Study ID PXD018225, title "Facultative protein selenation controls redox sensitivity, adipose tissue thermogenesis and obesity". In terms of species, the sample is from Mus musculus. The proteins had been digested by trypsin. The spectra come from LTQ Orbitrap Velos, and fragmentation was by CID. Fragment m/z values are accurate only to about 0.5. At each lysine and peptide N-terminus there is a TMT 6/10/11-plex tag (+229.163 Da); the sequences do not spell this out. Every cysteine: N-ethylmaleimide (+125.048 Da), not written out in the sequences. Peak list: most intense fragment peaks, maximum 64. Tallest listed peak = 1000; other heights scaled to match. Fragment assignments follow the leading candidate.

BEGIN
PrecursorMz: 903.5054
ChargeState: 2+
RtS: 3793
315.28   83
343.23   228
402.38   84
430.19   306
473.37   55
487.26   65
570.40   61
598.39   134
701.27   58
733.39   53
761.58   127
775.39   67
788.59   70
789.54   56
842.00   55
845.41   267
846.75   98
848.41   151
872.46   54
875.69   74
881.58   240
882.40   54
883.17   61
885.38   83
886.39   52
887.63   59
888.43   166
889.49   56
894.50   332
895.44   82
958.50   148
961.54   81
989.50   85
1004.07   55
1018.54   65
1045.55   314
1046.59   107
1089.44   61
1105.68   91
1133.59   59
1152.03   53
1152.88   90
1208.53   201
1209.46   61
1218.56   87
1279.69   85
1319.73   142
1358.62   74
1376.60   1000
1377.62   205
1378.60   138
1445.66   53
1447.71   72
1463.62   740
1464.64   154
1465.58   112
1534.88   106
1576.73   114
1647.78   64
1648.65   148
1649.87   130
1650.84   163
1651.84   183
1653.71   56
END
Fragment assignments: {"315.28": "a1", "343.23": "b1", "402.38": "a2", "430.19": "y4", "487.26": "y5", "598.39": "b4", "701.27": "y7", "733.39": "a5", "761.58": "b5", "845.41": "y9", "848.41": "b6", "894.50": "p-H2O^2+", "958.50": "y10", "961.54": "b7", "1018.54": "b8", "1045.55": "y11", "1046.59": "y11 isotope", "1105.68": "b9", "1208.53": "y12", "1209.46": "y12 isotope", "1218.56": "b10", "1279.69": "y13", "1319.73": "b11", "1376.60": "y14", "1377.62": "y14 isotope", "1445.66": "y15-H2O", "1447.71": "b13", "1463.62": "y15", "1464.64": "y15 isotope", "1534.88": "b14"}
Ranked matches: {"LSPAYSLGSLTGASPR": 0.99}
PTMs: only the fixed ones; Molecular formula: C77[13C]4H133N20[15N]O25; Theoretical neutral mass: 1804.9886 Da; Share of listed intensity explained: 65%; Bond coverage: 14 of 15; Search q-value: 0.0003; Source protein: Pleckstrin homology-like domain family B member 1 (Phldb1, Q6PDH0); Measured neutral mass: 1804.996 Da